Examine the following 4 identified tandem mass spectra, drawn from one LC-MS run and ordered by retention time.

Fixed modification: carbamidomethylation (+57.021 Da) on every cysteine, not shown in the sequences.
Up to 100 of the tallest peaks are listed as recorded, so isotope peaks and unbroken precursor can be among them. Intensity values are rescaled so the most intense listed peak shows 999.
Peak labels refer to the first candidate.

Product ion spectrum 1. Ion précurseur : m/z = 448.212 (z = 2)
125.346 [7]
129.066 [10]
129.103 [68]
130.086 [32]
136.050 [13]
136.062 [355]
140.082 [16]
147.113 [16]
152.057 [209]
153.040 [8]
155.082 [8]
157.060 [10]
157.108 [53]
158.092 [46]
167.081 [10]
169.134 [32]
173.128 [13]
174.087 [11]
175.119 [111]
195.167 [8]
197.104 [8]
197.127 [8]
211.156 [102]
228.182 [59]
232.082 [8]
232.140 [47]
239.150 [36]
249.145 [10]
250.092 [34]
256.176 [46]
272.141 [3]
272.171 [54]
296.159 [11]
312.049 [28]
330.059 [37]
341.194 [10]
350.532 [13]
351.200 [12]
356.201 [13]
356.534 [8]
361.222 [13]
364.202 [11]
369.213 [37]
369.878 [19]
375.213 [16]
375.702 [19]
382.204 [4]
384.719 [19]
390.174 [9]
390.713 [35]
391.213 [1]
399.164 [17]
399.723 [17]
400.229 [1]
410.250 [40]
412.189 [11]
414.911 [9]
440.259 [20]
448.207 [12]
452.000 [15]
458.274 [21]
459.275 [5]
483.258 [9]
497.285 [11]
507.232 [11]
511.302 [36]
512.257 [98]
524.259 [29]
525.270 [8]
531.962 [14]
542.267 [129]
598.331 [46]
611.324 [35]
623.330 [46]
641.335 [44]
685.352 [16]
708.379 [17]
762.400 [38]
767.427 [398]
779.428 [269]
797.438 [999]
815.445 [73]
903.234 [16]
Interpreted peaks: 542.27 -> y(6)-H3PO4 | 175.12 -> y(1) | 228.18 -> a(2) | 157.11 -> y(1)-H2O | 232.14 -> y(2) | 623.33 -> b(7)-H3PO4 | 158.09 -> y(1)-NH3 | 256.18 -> b(2) | 641.34 -> y(7)-H3PO4 | 410.25 -> b(4) | 239.15 -> b(2)-NH3 | 497.29 -> b(5) | 249.15 -> b(5)²⁺
Candidate: RVPGSS[Phospho]GR, 0.95
Mods: phosphorylation on S6 | Bond coverage: 5 of 7 | Order taken from the database: R1-V2, P3-G4

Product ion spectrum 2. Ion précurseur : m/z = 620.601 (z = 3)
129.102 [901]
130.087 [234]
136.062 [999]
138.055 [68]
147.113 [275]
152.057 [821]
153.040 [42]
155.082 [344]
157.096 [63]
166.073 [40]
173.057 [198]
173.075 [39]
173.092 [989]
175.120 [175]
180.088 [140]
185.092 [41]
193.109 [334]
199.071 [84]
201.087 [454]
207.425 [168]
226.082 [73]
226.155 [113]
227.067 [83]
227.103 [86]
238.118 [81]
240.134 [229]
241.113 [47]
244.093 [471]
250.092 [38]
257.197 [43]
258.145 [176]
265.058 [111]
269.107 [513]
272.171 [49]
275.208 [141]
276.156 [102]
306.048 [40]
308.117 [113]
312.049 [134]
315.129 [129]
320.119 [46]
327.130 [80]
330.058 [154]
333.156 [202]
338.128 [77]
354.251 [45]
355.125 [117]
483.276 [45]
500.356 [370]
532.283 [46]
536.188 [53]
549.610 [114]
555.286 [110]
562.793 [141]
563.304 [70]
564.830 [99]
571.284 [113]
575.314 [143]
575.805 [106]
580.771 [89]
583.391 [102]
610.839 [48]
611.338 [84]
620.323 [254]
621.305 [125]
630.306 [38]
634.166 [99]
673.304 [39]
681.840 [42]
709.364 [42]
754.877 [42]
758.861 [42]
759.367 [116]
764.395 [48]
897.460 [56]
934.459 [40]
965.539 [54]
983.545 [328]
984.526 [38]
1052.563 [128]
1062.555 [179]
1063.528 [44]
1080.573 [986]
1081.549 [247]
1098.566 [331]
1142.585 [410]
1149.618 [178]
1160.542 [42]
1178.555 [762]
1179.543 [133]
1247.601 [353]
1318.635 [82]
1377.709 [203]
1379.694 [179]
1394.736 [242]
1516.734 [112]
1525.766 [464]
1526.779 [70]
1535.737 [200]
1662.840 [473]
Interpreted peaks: 173.09 -> a(2) | 129.10 -> y(1)-H2O | 244.09 -> int. DGA | 201.09 -> b(2) | 500.36 -> y(4) | 1247.60 -> y(11)-H3PO4 | 983.55 -> y(9)-H3PO4 | 147.11 -> y(1) | 130.09 -> y(1)-NH3 | 240.13 -> int. AAP | 275.21 -> y(2) | 315.13 -> int. DGAA | 355.13 -> b(4)-H2O | 583.39 -> y(5)-H3PO4 | 1318.64 -> y(12)-H3PO4 | 354.25 -> int. PKK | 1063.53 -> y(9)-H2O | 257.20 -> y(2)-H2O
Candidate: AEDGAAPS[Phospho]PSSET[Phospho]PKKK, 0.90; AEDGAAPS[Phospho]PSS[Phospho]ETPKKK, 0.05
Mods: phosphorylation on S8 and phosphorylation on T13 | Bond coverage: 4 of 16 | Organism: Mus musculus | Order taken from the database: A1-E2, D3-T13, P14-K15

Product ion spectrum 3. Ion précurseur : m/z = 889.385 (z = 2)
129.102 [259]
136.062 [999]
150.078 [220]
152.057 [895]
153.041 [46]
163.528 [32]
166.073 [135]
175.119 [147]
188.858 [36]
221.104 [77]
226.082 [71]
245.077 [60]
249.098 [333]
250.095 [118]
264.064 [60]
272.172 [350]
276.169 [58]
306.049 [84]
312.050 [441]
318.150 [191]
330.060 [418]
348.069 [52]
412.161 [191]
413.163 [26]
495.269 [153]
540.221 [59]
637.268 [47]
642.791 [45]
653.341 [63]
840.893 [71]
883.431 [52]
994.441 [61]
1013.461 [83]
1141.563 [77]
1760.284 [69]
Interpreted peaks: 272.17 -> y(2) | 249.10 -> b(2) | 412.16 -> b(3) | 495.27 -> y(5)-H3PO4 | 175.12 -> y(1) | 221.10 -> a(2) | 653.34 -> y(7)-H3PO4 | 540.22 -> b(4) | 883.43 -> y(9)-H3PO4 | 413.16 -> b(3) M+1
Candidate: [Gln->pyro-Glu]-QHYQKETESAPGS[Phospho]PR, 0.98
Mods: cyclisation to pyroglutamate on the N-terminus and phosphorylation on S13 | Bond coverage: 5 of 14 | Organism: Mus musculus | Order taken from the database: Q1-H2, K5-S13

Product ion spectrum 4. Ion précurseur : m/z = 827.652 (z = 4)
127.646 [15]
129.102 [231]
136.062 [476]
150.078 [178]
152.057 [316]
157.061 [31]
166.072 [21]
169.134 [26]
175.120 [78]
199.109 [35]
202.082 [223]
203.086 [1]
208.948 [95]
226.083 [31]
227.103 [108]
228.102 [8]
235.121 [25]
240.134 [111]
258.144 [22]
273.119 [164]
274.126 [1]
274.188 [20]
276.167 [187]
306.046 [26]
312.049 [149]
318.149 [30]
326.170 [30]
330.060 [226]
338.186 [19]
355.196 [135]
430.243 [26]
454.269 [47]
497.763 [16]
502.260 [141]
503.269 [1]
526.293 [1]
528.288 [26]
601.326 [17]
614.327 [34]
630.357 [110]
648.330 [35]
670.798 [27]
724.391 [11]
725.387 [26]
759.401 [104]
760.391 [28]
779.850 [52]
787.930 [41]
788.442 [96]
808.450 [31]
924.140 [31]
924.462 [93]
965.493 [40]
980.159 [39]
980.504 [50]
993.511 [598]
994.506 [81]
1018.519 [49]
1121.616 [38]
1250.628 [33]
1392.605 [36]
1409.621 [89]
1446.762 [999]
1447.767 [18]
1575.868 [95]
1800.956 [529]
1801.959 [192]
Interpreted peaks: 1446.76 -> y(12) | 993.51 -> y(8) | 1800.96 -> y(15) | 202.08 -> b(2) | 1801.96 -> y(15) M+1 | 276.17 -> y(2) | 273.12 -> b(3) | 502.26 -> y(4) | 355.20 -> int. PEK | 240.13 -> int. EK-H2O | 630.36 -> y(5) | 227.10 -> int. PE | 759.40 -> y(6) | 1409.62 -> b(14)-H3PO4 | 994.51 -> y(8) M+1 | 175.12 -> y(1) | 787.93 -> y(13)²⁺ | 1121.62 -> y(9) | 199.11 -> int. PT | 326.17 -> int. PVE | 258.14 -> int. EK | 1447.77 -> y(12) M+1 | 203.09 -> b(2) M+1
Candidate: SNAVS[Phospho]PTRNEENGAPEKPVEKPHEKPETR, 0.85; SNAVSPT[Phospho]RNEENGAPEKPVEKPHEKPETR, 0.05
Mods: phosphorylation on S5 | Bond coverage: 12 of 28 | Organism: Mus musculus | Order taken from the database: S1-N2, V4-A14, P15-E16, P18-E20, P22-H23, P26-E27

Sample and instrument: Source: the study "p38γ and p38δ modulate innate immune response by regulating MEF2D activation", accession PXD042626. Sample species: Mus musculus. The peptides come from proteins digested with trypsin. The data come from Q Exactive HF.